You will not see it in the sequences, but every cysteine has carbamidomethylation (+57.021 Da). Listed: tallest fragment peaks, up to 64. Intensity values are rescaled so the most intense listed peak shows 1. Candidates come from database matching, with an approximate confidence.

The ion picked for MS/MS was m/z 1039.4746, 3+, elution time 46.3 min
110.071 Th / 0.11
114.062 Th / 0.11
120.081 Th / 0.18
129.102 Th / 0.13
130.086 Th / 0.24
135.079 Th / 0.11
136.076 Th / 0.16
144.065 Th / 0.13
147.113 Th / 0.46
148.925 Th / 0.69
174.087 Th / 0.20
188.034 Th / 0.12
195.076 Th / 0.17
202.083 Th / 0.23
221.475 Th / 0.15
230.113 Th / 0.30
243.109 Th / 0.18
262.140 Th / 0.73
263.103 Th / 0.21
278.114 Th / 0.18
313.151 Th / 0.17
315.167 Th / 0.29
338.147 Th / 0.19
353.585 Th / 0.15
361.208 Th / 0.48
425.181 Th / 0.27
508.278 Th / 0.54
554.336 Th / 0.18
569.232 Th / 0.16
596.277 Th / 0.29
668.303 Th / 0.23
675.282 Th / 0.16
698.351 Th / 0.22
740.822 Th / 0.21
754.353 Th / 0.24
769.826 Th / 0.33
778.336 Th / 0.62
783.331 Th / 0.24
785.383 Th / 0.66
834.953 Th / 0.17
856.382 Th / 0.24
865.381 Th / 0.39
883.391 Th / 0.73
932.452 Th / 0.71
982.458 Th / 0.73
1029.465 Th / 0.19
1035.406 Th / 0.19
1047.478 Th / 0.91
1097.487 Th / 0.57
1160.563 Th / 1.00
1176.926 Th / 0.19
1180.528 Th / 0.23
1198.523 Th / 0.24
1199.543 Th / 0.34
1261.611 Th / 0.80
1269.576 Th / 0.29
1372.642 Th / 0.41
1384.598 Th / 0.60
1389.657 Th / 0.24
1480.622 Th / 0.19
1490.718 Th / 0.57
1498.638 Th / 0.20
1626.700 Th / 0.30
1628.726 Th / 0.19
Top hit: NSLSGHGTEVDTADNGATQTLDFSW(+3.99)FVDK
Est. probability: 90%
Other contenders: none in contention
Mods: oxidation to kynurenine on W25; Elemental formula: C133H198N36O51; Precursor mass error: +0.4 ppm; Neutral mass: 3115.402 Da; Order not shown by the fragments: N1-S2, S4-H6, G7-T8, T12-A13, T18-Q19
Marked peaks: 147.113 is y1 | 262.140 is y2 | 361.208 is y3 | 508.278 is y4 | 698.351 is y5 | 785.383 is y6 | 932.452 is y7 | 1047.478 is y8 | 1160.563 is y9 | 1261.611 is y10 | 1490.718 is y12 | 202.083 is b2 | 315.167 is b3 | 596.277 is b6 | 754.353 is b8 | 883.391 is b9 | 982.458 is b10 | 1097.487 is b11 | 1269.576 is b13 | 1384.598 is b14 | 1498.638 is b15 | 778.336 is b16(2+) | 1626.700 is b17 | 129.102 is y1-H2O | 130.086 is y1-NH3 | 1029.465 is y8-H2O | 1372.642 is y11-NH3 | 865.381 is b9-H2O | 1180.528 is b12-H2O | 1480.622 is b15-H2O | 740.822 is b15-H2O(2+) | 769.826 is b16-NH3(2+) | 174.087 is a2 | 230.113 is TQ internal | 243.109 is NGA internal | 263.103 is DF internal | 278.114 is SW(+3.99) internal | 338.147 is W(+3.99)F internal | 425.181 is FSW(+3.99) internal | 110.071 is Imm-H | 120.081 is Imm-F

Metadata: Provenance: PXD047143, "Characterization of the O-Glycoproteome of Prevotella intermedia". The biological source of the sample is Prevotella intermedia ATCC 25611 = DSM 20706. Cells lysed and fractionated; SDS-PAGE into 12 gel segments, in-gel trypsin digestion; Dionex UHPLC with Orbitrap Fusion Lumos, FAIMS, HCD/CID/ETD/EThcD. Recorded for this sample: strain: ATCC 25611. For digestion, trypsin was used. The peptides were measured on Orbitrap Fusion Lumos.